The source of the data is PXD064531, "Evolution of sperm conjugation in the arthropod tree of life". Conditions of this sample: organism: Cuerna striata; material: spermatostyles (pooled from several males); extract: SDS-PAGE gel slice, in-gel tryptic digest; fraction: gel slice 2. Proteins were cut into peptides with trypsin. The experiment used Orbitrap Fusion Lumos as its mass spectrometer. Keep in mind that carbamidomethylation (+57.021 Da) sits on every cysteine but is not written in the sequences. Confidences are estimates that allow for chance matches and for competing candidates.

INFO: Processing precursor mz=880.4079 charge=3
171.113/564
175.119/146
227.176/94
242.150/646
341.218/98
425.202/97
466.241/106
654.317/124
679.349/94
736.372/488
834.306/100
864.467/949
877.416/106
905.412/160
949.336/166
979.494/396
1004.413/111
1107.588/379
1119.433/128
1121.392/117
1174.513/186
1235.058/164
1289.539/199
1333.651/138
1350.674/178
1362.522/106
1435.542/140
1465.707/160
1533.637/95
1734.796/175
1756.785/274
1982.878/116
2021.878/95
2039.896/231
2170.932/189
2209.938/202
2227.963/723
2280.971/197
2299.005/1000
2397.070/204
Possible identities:
1. AVAVAGMGPEPGDDQDKDKGNVYQR, carrying a sodium ion in place of a proton (+21.982 Da) at an undetermined site | highly likely
Protein: Cytosol aminopeptidase domain-containing protein (g.27273, A0A1B6GLC1)
Annotated peaks: y_1 (175.119); y_3 (466.241); y_5 (679.349); y_6 (736.372); y_7 (864.467); y_8 (979.494); y_9 (1107.588); y_11 (1350.674); y_12 (1465.707); y_15 (1734.796); y_17 (1982.878); y_18 (2039.896); y_19 (2170.932); y_20 (2227.963); y_21 (2299.005); y_23²⁺ (1235.058); b_2 (171.113); b_3 (242.150); b_4 (341.218); b_10 (905.412); b_13 (1174.513); b_14 (1289.539); y_11-NH3 (1333.651); y_18-H2O (2021.878); y_20-H2O (2209.938); y_21-H2O (2280.971); a_10 (877.416)